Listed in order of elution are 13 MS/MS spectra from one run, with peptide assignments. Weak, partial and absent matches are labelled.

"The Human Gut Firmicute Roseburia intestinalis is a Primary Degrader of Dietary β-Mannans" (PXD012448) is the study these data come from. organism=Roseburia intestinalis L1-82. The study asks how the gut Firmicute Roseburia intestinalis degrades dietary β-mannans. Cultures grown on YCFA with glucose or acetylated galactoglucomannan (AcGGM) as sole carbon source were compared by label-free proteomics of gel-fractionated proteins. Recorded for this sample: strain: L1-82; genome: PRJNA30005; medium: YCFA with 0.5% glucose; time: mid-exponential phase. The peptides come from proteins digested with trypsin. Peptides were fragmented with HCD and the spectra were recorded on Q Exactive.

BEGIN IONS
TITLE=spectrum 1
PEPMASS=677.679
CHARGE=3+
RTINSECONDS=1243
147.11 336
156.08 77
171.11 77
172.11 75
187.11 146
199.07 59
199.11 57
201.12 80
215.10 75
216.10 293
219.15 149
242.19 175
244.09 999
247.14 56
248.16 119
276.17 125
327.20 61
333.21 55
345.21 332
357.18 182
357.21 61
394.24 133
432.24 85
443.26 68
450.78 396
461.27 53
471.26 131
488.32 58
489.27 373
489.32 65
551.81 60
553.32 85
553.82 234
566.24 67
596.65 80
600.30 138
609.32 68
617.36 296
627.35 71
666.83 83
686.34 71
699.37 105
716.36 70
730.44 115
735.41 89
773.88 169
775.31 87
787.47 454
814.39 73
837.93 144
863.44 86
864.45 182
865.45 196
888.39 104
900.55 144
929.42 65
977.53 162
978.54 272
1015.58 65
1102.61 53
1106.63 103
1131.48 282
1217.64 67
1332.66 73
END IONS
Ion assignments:
* 244.09 = b2
* 787.47 = y8
* 450.78 = y9^2
* 489.27 = y5
* 147.11 = y1
* 345.21 = y3
* 617.36 = y6
* 216.10 = a2
* 1131.48 = b10
* 357.18 = b3
* 242.19 = int(LK)
* 773.88 = y15^2
* 187.11 = int(DV-CO)
* 900.55 = y9
* 837.93 = y16^2
* 600.30 = b5
* 394.24 = y8^2
* 471.26 = y5-H2O
* 248.16 = y2
* 730.44 = y7
* 699.37 = b6
* 432.24 = y4
* 666.83 = y13^2
* 596.65 = y17^3
* 171.11 = int(LG)
* 215.10 = int(DV)
* 814.39 = b7
* 1332.66 = y13
* 716.36 = y14^2
* 609.32 = y12^2
* 566.24 = b10^2
* 1217.64 = y12
* 1015.58 = y10
* 929.42 = b8
* 327.20 = y3-H2O
* 357.21 = y7-NH3^2
* 551.81 = y11^2
* 199.11 = int(PT)
* 1102.61 = y11
Proposed sequence: [Carbamidomethyl]-ADLKDVDDSDLGLKGSPTK
Posterior probability: 0.70
Other possibilities: none found

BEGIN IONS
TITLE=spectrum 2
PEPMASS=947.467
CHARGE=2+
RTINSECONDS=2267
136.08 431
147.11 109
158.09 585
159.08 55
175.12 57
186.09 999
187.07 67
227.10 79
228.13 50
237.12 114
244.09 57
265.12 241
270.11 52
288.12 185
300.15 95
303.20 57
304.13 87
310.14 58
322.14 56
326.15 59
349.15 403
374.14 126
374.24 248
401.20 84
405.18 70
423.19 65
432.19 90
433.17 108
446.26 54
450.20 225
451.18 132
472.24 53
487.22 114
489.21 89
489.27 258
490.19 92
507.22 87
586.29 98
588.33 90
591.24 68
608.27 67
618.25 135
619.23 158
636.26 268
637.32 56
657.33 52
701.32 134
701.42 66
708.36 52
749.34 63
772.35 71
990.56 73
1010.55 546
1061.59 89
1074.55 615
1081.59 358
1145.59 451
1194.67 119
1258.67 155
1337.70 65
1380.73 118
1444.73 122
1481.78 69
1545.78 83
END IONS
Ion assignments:
* 186.09 = b2
* 1074.55 = y10
* 158.09 = a2
* 1010.55 = y10-CH4SO
* 1145.59 = y11
* 136.08 = Imm-Y
* 349.15 = b3
* 1081.59 = y11-CH4SO
* 636.26 = b6
* 489.27 = y5
* 374.24 = y4
* 265.12 = int(YT)
* 450.20 = b4
* 288.12 = int(TGE)
* 1258.67 = y12
* 618.25 = b6-H2O
* 701.32 = int(PEM[Oxidation]LVD)
* 451.18 = int(YTGE)
* 374.14 = int(PEM[Oxidation])
* 1444.73 = y14
* 1194.67 = y12-CH4SO
* 1380.73 = y14-CH4SO
* 237.12 = int(YT-CO)
* 487.22 = int(PEM[Oxidation]L)
* 147.11 = y1
* 586.29 = int(PEM[Oxidation]LV)
* 300.15 = int(GEI)
* 432.19 = b4-H2O
* 588.33 = y6
* 489.21 = b5-H2O
* 304.13 = int(YTG-H2O)
* 507.22 = b5
* 401.20 = int(TGEI)
* 1545.78 = y15
* 227.10 = int(PE)
* 1481.78 = y15-CH4SO
* 187.07 = int(GE)
* 608.27 = a6
* 701.42 = y7
* 749.34 = b7
* 244.09 = int(DAG)
* 303.20 = y3
* 322.14 = int(YTG)
* 159.08 = int(TG)
* 472.24 = y5-NH3
* 270.11 = int(TGE-H2O)
* 228.13 = int(AGV)
Proposed sequence: [Carbamidomethyl]-GAYTGEIAPEM[Oxidation]LVDAGVK
Posterior probability: 0.70
Other possibilities: none found

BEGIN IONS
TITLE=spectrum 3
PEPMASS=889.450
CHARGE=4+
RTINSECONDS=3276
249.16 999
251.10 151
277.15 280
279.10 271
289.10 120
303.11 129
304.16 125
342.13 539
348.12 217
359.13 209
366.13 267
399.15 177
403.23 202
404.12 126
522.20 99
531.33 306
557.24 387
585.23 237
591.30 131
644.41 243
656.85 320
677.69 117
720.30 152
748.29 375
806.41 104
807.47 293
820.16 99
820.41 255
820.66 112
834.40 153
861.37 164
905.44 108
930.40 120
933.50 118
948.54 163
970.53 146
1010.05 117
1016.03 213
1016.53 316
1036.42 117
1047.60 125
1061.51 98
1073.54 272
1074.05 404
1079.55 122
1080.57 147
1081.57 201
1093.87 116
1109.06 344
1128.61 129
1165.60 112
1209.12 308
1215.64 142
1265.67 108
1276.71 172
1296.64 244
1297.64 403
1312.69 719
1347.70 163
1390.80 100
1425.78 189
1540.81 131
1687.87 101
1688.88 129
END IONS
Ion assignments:
* 249.16 = a2
* 1312.69 = y11
* 342.13 = int(PED)
* 1074.05 = y19^2 13C
* 748.29 = int(PEDGWY)
* 1109.06 = y20^2
* 656.85 = y11^2
* 1016.53 = y18^2 13C
* 1209.12 = y22^2
* 531.33 = y4
* 807.47 = y6
* 277.15 = b2
* 1073.54 = y19^2
* 820.41 = y29^4 13C
* 644.41 = y5
* 585.23 = int(PEDGW)
* 1016.03 = y18^2
* 359.13 = int(DGW)
* 403.23 = y3
* 1425.78 = y12
* 399.15 = int(PEDG)
* 861.37 = b7
* 970.53 = y7
* 1215.64 = y10
* 1540.81 = y13
* 1128.61 = y9
* 1688.88 = y14 13C
* 304.16 = y2
* 677.69 = y18^3
* 820.66 = y29^4 13C2
* 1165.60 = y21^2
* 1265.67 = y23^2
* 806.41 = y22^3
* 1687.87 = y14
* 820.16 = y29^4
* 522.20 = int(DGWY)
Proposed sequence: LYPEDGWYISLAN[Deamidated]GGTKFDLPSGTYYIKVER as its M+1 isotope
Posterior probability: 0.90
Other possibilities: none found
Modifications: deamidation on N13
Intensity explained: 66%

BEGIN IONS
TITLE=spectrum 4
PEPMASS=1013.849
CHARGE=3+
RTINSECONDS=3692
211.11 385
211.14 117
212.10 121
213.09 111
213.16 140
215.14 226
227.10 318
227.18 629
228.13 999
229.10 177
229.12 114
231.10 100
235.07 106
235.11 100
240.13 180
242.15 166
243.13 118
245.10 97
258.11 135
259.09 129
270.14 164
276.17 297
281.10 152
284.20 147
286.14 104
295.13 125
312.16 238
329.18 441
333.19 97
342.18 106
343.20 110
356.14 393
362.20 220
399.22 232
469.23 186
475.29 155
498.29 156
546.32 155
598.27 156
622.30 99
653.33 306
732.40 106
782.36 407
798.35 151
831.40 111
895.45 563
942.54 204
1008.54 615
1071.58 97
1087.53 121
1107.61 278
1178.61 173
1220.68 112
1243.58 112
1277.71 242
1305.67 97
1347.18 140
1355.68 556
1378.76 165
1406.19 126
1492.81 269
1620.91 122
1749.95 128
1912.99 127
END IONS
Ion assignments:
* 228.13 = b2
* 227.18 = int(II)
* 1008.54 = y8
* 895.45 = y7
* 1355.68 = y23^2
* 329.18 = b3
* 782.36 = y6
* 356.14 = int(PEE)
* 211.11 = b2-NH3
* 227.10 = int(PE)
* 653.33 = y5
* 276.17 = y2
* 1107.61 = y9
* 1492.81 = y13
* 1277.71 = y11
* 312.16 = b3-NH3
* 215.14 = int(LT)
* 469.23 = int(PEEI)
* 1378.76 = y12
* 598.27 = int(PEEIE)
* 213.16 = int(LV)
* 1347.18 = y23-NH3^2
* 259.09 = int(EE)
* 1749.95 = y15
* 1912.99 = y16
* 1406.19 = y24^2
* 1620.91 = y14
* 243.13 = int(EI)
* 1220.68 = y10
* 213.09 = int(ET-H2O)
* 235.11 = int(AY)
* 231.10 = int(ET)
Proposed sequence: NLTPEEIEEAYEKNTGLVIIETFETR as its M+1 isotope
Posterior probability: 0.99
Other possibilities: none found
Modifications: none
Intensity explained: 67%
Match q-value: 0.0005

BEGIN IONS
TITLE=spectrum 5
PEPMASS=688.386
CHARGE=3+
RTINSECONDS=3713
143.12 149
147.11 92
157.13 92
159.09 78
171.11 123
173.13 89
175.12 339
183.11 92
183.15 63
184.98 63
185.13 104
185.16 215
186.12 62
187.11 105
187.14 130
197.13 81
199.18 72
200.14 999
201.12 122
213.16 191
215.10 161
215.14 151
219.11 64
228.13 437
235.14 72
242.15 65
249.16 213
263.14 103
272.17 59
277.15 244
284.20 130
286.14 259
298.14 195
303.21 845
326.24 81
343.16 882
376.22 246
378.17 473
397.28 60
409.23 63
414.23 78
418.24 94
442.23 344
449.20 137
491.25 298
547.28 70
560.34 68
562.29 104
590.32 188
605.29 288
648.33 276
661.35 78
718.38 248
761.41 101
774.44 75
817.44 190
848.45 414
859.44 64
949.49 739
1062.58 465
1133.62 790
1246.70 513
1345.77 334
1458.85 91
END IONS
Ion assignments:
* 200.14 = a2
* 343.16 = b3
* 303.21 = y2
* 1133.62 = y10
* 949.49 = y8
* 1246.70 = y11
* 378.17 = int(DVY)
* 1062.58 = y9
* 228.13 = b2
* 848.45 = y7
* 442.23 = b4
* 175.12 = y1
* 1345.77 = y12
* 491.25 = int(DVYI)
* 605.29 = b5
* 648.33 = y5
* 286.14 = int(ADV)
* 718.38 = b6
* 376.22 = int(VYI)
* 277.15 = int(YI)
* 185.16 = int(IV-CO)
* 249.16 = int(YI-CO)
* 213.16 = int(IV)
* 817.44 = b7
* 215.10 = int(DV)
* 215.14 = int(IT)
* 449.20 = int(ADVY)
* 284.20 = int(VIA)
* 187.14 = int(IT-CO)
* 201.12 = int(SI)
* 187.11 = int(DV-CO)
* 185.13 = int(IA)
* 263.14 = int(VY)
* 761.41 = y6
* 418.24 = y3
* 183.11 = int(SI-H2O)
* 157.13 = int(IA-CO)
* 1458.85 = y13
* 173.13 = int(SI-CO)
* 326.24 = int(IVI)
* 197.13 = int(IT-H2O)
* 414.23 = a4
* 235.14 = int(VY-CO)
* 547.28 = y4
* 397.28 = int(IVIA)
Proposed sequence: [Carbamidomethyl]-VADVYIVIAITSITEDKR
Posterior probability: 0.65
Other possibilities: none found

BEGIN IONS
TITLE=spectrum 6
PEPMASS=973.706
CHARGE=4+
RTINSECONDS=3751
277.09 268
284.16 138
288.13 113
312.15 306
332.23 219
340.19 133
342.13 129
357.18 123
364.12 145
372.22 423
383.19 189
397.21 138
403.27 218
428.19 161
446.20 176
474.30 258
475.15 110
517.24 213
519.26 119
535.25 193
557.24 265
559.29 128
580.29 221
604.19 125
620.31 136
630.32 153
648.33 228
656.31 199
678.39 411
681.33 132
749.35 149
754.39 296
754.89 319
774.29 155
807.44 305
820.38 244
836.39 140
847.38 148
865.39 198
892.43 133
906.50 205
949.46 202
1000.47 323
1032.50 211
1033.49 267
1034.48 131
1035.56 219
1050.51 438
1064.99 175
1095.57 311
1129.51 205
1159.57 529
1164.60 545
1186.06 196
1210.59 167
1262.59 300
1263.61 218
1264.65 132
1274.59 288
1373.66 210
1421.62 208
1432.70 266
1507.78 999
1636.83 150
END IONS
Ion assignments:
* 1507.78 = y14
* 1164.60 = y11
* 678.39 = y7
* 1000.47 = y18^2
* 754.89 = y14^2 13C
* 807.44 = y8
* 754.39 = y14^2
* 277.09 = int(EM[Oxidation])
* 557.24 = int(PAMGAE)
* 474.30 = y5
* 648.33 = b7
* 332.23 = y3
* 1035.56 = y10
* 403.27 = y4
* 517.24 = b6-H2O
* 1421.62 = b15
* 1129.51 = y20^2
* 906.50 = y9
* 865.39 = b9
* 1186.06 = y21^2
* 535.25 = b6
* 446.20 = b5-H2O
* 1064.99 = y19^2
* 428.19 = int(LGC[Carbamidomethyl]P)
* 630.32 = b7-H2O
* 1636.83 = y15
* 847.38 = b9-H2O
* 364.12 = int(SEM[Oxidation])
* 892.43 = y16^2
* 357.18 = int(GAEV)
Proposed sequence: AASSFALGC[Carbamidomethyl]PAMGAEVLEESEM[Oxidation]EPFVEEVEGFAAGKK as its M+1 isotope
Posterior probability: 0.99
Other possibilities: none found
Modifications: carbamidomethylation on C9 and oxidation on M22
Intensity explained: 52%
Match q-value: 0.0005

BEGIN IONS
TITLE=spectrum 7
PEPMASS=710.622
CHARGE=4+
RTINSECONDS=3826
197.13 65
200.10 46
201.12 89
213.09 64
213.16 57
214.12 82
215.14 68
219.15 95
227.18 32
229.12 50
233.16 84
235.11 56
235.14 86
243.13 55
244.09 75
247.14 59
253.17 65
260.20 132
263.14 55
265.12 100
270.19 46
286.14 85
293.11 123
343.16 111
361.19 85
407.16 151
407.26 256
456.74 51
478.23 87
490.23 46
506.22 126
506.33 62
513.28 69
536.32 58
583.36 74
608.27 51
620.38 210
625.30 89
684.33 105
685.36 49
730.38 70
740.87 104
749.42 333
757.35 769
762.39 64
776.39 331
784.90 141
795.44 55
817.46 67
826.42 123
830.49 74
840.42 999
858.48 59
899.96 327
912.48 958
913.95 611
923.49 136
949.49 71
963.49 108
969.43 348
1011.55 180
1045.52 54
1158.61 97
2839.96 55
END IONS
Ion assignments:
* 840.42 = b14^2
* 912.48 = y7
* 757.35 = b6
* 913.95 = b15^2
* 969.43 = b8
* 749.42 = y6
* 776.39 = b13^2
* 407.26 = y3
* 620.38 = y5
* 1011.55 = y8
* 407.16 = int(YEN)
* 260.20 = y2
* 506.22 = int(VYEN)
* 293.11 = int(YE)
* 343.16 = int(ENV)
* 963.49 = b16^2
* 684.33 = b11^2
* 740.87 = b12^2
* 265.12 = int(YE-CO)
* 1158.61 = y9
* 219.15 = int(FV-CO)
* 201.12 = int(DI-CO)
* 235.14 = int(VY-CO)
* 361.19 = int(NVF)
* 214.12 = int(NV)
* 244.09 = int(EN)
* 513.28 = b4
* 215.14 = int(EI-CO)
* 253.17 = b2-NH3
* 213.09 = int(DP)
* 506.33 = y4
* 247.14 = int(FV)
* 243.13 = int(EI)
* 263.14 = int(VY)
* 456.74 = y7^2
* 229.12 = int(DI)
* 200.10 = int(AQ)
* 270.19 = b2
* 490.23 = int(ENVF)
Proposed sequence: LRENEDPDIREIAQFVYENVFLK as its M+2 isotope
Posterior probability: 0.99
Other possibilities: none found
Modifications: none
Intensity explained: 78%
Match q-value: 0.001

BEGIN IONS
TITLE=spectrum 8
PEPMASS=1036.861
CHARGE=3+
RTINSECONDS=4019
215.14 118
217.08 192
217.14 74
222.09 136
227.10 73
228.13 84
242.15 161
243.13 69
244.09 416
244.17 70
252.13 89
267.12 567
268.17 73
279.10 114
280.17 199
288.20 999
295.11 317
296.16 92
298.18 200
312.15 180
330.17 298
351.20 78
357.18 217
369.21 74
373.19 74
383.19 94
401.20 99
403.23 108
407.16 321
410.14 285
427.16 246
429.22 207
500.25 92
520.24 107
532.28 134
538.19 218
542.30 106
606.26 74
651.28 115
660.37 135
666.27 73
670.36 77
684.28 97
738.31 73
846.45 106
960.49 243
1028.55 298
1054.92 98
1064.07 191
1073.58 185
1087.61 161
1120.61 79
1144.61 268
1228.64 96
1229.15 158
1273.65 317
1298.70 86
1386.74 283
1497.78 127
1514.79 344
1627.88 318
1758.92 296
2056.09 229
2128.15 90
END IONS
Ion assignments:
* 288.20 = y2
* 267.12 = a2
* 244.09 = int(DQ)
* 1514.79 = y12
* 407.16 = int(YDQ)
* 1627.88 = y13
* 295.11 = b2
* 1273.65 = y10
* 330.17 = int(LSE)
* 1028.55 = y17^2
* 1758.92 = y14
* 410.14 = b3
* 1386.74 = y11
* 1144.61 = y9
* 960.49 = y7
* 2056.09 = y17
* 538.19 = b4
* 357.18 = int(DQL)
* 429.22 = int(PTVM)
* 298.18 = int(PTV)
* 280.17 = int(PTV-H2O)
* 217.08 = int(SE)
* 1064.07 = y18^2
* 1073.58 = y8
* 312.15 = int(LSE-H2O)
* 242.15 = int(QL)
* 1229.15 = y21^2 13C
* 660.37 = y5
* 532.28 = y4
* 1497.78 = y12-NH3
* 215.14 = int(EI-CO)
* 651.28 = b5
* 279.10 = int(YD)
* 403.23 = y3
* 520.24 = int(YDQL)
* 542.30 = int(PTVMI)
* 846.45 = y6
* 401.20 = int(SEIA)
* 1228.64 = y21^2
* 228.13 = int(LN)
* 1120.61 = y19^2
* 670.36 = int(PTVMIQ)
* 373.19 = int(MIQ)
* 369.21 = int(APTV)
* 738.31 = b6
* 243.13 = int(EI)
Proposed sequence: MYDQLSEIAPTVMIQLEALNWKEDIR as its M+2 isotope
Posterior probability: 0.99
Other possibilities: none found
Modifications: none
Intensity explained: 85%
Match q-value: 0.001

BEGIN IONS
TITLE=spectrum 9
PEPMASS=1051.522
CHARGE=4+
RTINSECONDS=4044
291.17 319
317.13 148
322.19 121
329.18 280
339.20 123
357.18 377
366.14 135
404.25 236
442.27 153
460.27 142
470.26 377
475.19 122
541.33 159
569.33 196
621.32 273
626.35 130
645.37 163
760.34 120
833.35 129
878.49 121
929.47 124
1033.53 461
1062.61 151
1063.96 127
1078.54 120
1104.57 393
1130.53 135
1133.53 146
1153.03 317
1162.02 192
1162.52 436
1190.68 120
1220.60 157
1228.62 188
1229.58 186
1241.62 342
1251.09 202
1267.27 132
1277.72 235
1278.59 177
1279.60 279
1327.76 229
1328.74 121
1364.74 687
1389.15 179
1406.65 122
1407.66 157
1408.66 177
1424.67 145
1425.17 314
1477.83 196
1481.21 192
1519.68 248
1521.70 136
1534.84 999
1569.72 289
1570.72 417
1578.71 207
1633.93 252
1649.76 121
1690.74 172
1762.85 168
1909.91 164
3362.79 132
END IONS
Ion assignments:
* 1033.53 = y10
* 1104.57 = y11
* 1241.62 = y12
* 291.17 = y3
* 1153.03 = b20^2
* 1425.17 = b25^2 13C
* 329.18 = int(GISA)
* 621.32 = y12^2
* 404.25 = y4
* 1251.09 = b22^2
* 1481.21 = b26^2
* 1228.62 = b12
* 1389.15 = b24^2
* 1762.85 = b16
* 1909.91 = b17
* 1220.60 = y22^2
* 1424.67 = b25^2
* 1649.76 = b15
* 322.19 = int(AIH)
* 1078.54 = y20^2
Proposed sequence: AESDIREGISAVYEELFHEEPVFEAIHAGLEC[Carbamidomethyl]GILSGK as its M+1 isotope
Posterior probability: 0.90
Other possibilities: none found
Modifications: carbamidomethylation on C32
Intensity explained: 33%
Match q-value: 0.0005

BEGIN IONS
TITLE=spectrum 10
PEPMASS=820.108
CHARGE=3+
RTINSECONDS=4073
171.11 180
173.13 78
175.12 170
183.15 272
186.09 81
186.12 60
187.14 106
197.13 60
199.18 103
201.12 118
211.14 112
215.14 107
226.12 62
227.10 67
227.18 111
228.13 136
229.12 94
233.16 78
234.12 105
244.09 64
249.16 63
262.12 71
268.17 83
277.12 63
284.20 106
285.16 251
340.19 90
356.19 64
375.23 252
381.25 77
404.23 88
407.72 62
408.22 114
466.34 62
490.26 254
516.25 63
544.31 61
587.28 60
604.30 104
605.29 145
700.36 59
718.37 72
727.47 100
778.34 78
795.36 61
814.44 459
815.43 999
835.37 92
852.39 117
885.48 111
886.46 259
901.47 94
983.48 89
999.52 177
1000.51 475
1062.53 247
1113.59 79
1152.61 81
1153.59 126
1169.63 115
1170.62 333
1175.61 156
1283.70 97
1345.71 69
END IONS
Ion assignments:
* 815.43 = y7
* 1000.51 = y9
* 1170.62 = y11
* 183.15 = int(PI-CO)
* 886.46 = y8
* 490.26 = y4
* 375.23 = y3
* 285.16 = b3
* 1062.53 = b10
* 171.11 = b2
* 175.12 = y1
* 1175.61 = b11
* 605.29 = y5
* 228.13 = int(LN)
* 1153.59 = y11-NH3
* 201.12 = int(LS)
* 852.39 = b8
* 408.22 = y7^2
* 211.14 = int(PI)
* 227.18 = int(IL)
* 284.20 = int(LLG)
* 234.12 = int(NF-CO)
* 199.18 = int(IL-CO)
* 1283.70 = y12
* 229.12 = int(IN[Deamidated])
* 835.37 = b8-NH3
* 983.48 = y9-NH3
* 268.17 = int(GPI)
* 1152.61 = y11-H2O
* 186.09 = int(NA)
* 1113.59 = y10
* 173.13 = int(LS-CO)
* 778.34 = b7-NH3
* 381.25 = int(GPIL)
* 718.37 = y6
* 262.12 = int(NF)
* 1345.71 = b13
* 356.19 = int(GLNA)
* 277.12 = int(FE)
* 795.36 = b7
* 587.28 = y5-H2O
* 700.36 = y6-H2O
Proposed sequence: LGNFEAYGPILLGLNAPIN[Deamidated]DLSR
Posterior probability: 0.95
Other possibilities: none found
Modifications: deamidation on N19
Intensity explained: 75%
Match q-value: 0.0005

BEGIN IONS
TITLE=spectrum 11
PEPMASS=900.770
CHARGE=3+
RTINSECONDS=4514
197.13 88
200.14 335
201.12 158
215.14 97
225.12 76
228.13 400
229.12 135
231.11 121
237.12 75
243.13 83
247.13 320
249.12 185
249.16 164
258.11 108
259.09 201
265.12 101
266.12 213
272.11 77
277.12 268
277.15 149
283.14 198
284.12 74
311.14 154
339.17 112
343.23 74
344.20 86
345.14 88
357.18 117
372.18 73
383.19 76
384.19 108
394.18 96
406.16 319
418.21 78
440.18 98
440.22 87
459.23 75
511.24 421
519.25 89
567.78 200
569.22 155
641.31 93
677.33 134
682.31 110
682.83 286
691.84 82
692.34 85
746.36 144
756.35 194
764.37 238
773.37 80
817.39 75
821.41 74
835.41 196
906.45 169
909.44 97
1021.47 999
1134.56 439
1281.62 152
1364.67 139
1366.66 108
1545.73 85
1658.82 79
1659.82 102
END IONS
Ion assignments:
* 1021.47 = b12
* 1134.56 = b13
* 511.24 = b12^2
* 228.13 = int(LN)
* 200.14 = int(LN-CO)
* 247.13 = y2
* 406.16 = int(FEE)
* 682.83 = b15-H2O^2
* 277.12 = int(FE)
* 764.37 = b9
* 266.12 = b3
* 259.09 = int(EE)
* 567.78 = b13^2
* 283.14 = int(YF-CO)
* 835.41 = b10
* 249.12 = int(FT)
* 906.45 = b11
* 249.16 = int(YL-CO)
* 201.12 = int(SL)
* 569.22 = int(YFEE)
* 311.14 = int(YF)
* 1281.62 = b14
* 277.15 = int(YL)
* 746.36 = b9-H2O
* 1364.67 = b15-H2O
* 229.12 = y2-H2O
* 677.33 = b8
* 231.11 = int(FT-H2O)
* 357.18 = int(ELN)
* 339.17 = int(ELN-H2O)
* 258.11 = int(AAD)
* 1659.82 = b17 13C
* 265.12 = int(TY)
* 440.18 = int(YFE)
* 215.14 = int(EL-CO)
* 641.31 = b14^2
* 519.25 = int(FEEL)
* 345.14 = int(SAAD)
* 440.22 = int(YLY)
* 692.34 = b15^2 13C
* 1545.73 = b16
* 243.13 = int(EL)
* 691.84 = b15^2
* 773.37 = b16^2
* 1658.82 = b17
* 418.21 = b10^2
* 225.12 = int(EL-H2O)
* 237.12 = int(TY-CO)
* 817.39 = b10-H2O
* 372.18 = int(EEL)
Proposed sequence: AGHPGGSLSAADIFTYLYFEELNID
Posterior probability: 0.99
Other possibilities: none found
Modifications: none
Intensity explained: 87%
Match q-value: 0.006

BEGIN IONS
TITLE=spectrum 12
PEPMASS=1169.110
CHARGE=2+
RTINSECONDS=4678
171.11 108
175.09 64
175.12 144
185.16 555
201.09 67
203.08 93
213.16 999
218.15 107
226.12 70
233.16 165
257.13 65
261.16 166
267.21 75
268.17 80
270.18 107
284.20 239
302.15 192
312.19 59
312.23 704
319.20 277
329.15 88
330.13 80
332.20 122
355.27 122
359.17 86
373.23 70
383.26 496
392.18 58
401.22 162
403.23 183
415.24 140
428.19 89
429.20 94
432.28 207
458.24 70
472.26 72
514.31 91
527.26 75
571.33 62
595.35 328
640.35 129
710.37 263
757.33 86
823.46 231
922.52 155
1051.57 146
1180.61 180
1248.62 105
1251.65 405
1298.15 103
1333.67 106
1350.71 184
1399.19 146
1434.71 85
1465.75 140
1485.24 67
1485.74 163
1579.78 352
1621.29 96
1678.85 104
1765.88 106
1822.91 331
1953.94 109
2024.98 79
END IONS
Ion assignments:
* 213.16 = b2
* 312.23 = b3
* 185.16 = a2
* 383.26 = b4
* 1251.65 = y11
* 1579.78 = y14
* 1822.91 = y17
* 595.35 = y5
* 319.20 = y3
* 710.37 = y6
* 284.20 = int(IVA)
* 823.46 = y7
* 432.28 = y4
* 302.15 = int(VAM)
* 1350.71 = y12
* 1180.61 = y10
* 922.52 = y8
* 1051.57 = y9
* 1465.75 = y13
* 415.24 = int(IVAM)
* 640.35 = b7-H2O
* 355.27 = a4
* 1953.94 = y18
* 171.11 = int(VA)
* 218.15 = y2
* 1765.88 = y16
* 1678.85 = y15
* 429.20 = int(VAEE)
* 203.08 = int(AM)
* 514.31 = b5
* 329.15 = int(VND)
* 359.17 = int(VAMG)
* 330.13 = int(AEE)
* 2024.98 = y19
* 201.09 = int(AE)
* 175.09 = int(AM-CO)
* 571.33 = b6
* 392.18 = int(IDY)
Proposed sequence: VIVAMGSVNDVAEEVIDYLTAK as its M+1 isotope
Posterior probability: 0.99
Other possibilities: none found
Modifications: none
Intensity explained: 75%
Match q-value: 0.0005

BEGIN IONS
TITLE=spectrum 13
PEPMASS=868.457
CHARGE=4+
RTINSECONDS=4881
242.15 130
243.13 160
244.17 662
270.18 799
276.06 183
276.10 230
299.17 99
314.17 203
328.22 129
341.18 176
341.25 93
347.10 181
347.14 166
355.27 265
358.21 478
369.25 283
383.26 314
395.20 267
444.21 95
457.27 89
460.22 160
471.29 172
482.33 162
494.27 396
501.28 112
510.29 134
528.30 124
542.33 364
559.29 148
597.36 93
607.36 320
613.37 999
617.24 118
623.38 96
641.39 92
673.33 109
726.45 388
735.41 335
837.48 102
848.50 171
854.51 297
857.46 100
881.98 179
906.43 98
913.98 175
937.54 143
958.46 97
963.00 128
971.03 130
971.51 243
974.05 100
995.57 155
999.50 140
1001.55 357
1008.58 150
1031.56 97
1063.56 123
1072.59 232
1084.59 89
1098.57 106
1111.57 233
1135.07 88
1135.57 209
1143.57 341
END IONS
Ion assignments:
* 494.27 = y4
* 1143.57 = y19^2
* 735.41 = y6
* 607.36 = y5
* 395.20 = y3
* 971.51 = b9
* 1111.57 = y19-CH4SO^2
* 314.17 = int(LEA)
* 347.10 = int(C[Carbamidomethyl]DA)
* 881.98 = y15-CH4SO^2
* 913.98 = y15^2
* 848.50 = y7
* 995.57 = y8
* 510.29 = b5-H2O
* 328.22 = b3
* 528.30 = b5
* 1063.56 = y18^2
* 299.17 = int(ALN)
* 1031.56 = y18-CH4SO^2
* 623.38 = b6-H2O
* 444.21 = int(LNTD)
* 641.39 = b6
* 457.27 = b4
* 1084.59 = b10
Proposed sequence: TILEALNTDLVC[Carbamidomethyl]DAINTAM[Oxidation]RELFLQIVYGR as its M+2 isotope
Posterior probability: 0.98
Other possibilities: none found
Modifications: carbamidomethylation on C12 and oxidation on M19
Intensity explained: 32%
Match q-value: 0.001